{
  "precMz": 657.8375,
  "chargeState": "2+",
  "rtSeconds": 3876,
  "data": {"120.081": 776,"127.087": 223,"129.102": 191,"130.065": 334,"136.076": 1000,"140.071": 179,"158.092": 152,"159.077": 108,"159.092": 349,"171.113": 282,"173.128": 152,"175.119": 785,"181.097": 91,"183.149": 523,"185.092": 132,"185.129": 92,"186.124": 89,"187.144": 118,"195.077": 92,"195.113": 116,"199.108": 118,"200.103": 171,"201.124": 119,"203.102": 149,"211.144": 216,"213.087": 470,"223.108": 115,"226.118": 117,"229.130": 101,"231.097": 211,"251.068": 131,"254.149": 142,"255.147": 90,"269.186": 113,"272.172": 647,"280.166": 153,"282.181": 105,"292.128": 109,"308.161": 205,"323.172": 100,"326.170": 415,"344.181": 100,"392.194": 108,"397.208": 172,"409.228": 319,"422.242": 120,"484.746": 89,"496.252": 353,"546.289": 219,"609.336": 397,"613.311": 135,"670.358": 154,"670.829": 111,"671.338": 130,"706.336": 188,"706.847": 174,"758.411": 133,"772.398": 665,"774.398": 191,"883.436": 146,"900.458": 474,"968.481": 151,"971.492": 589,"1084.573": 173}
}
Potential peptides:
1. ETLAQYISYAR - 99%
Mods: none | Formula: C59H91N15O19 | Explained intensity: 48% | Bonds covered: 7 of 10 | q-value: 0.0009 | Protein match: DNA helicase (PTSG_12543, F2UEA6) | Protein's organism: Salpingoeca rosetta | Observed mass: 1313.660 Da
Assignments:
mz,ion
136.08,imm(Y)
158.09,y1-NH3+
173.13,int IS-CO
175.12,y1+
185.13,int LA
200.10,int AQ
201.12,int IS
203.10,a2+
213.09,b2-H2O+
229.13,y2-NH3+
231.10,b2+
292.13,int QY
326.17,b3-H2O+
344.18,b3+
392.19,y3-NH3+
397.21,b4-H2O+
496.25,y4+
609.34,y5+
706.34,b6+
772.40,y6+
883.44,y7-NH3+
900.46,y7+
971.49,y8+
1084.57,y9+

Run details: Protease: trypsin.